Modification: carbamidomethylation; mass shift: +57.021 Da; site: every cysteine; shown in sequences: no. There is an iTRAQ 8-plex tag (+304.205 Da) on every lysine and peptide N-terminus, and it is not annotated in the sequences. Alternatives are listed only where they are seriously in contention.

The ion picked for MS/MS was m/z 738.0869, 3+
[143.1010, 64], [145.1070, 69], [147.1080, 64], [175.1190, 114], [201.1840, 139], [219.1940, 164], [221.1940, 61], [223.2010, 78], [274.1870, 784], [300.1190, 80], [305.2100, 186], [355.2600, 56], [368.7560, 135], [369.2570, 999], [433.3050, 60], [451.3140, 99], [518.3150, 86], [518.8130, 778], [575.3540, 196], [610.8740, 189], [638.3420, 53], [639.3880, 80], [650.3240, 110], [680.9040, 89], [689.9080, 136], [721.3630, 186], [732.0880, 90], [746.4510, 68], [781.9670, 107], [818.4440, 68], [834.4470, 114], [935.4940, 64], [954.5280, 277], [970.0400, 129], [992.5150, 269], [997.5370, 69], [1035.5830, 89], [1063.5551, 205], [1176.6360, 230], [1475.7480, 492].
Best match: KPSDIAGTLAFNDVR
Probability correct: 99%
Modified residues: only the fixed ones
Formula: C84[13C]14H162N26[15N]2O29
Calculated mass: 2211.2473 Da
Cleavages seen: 10 of 14
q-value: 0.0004
Fragment matches:
ion	m/z
y1	175.12
y2	274.19
y5	650.32
y6	721.36
y7	834.45
y8	935.49
y9	992.52
y10	1063.56
y11	1176.64
y14	1475.75
b1++	369.26
b4++	518.81
b5++	575.35
b6++	610.87
b7++	639.39
b8++	689.91
b9++	746.45
b10++	781.97
b13++	970.04
b8-H2O++	680.90
precursor-H2O+++	732.09
int. PSD	300.12
tag ion	305.21

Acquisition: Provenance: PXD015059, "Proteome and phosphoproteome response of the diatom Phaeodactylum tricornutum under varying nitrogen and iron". The material is from Phaeodactylum tricornutum. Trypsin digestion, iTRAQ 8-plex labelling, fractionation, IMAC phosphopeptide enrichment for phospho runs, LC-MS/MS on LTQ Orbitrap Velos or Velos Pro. Experimental condition: material: cells. Digest: trypsin. Measurements were performed with LTQ Orbitrap Velos as the instrument.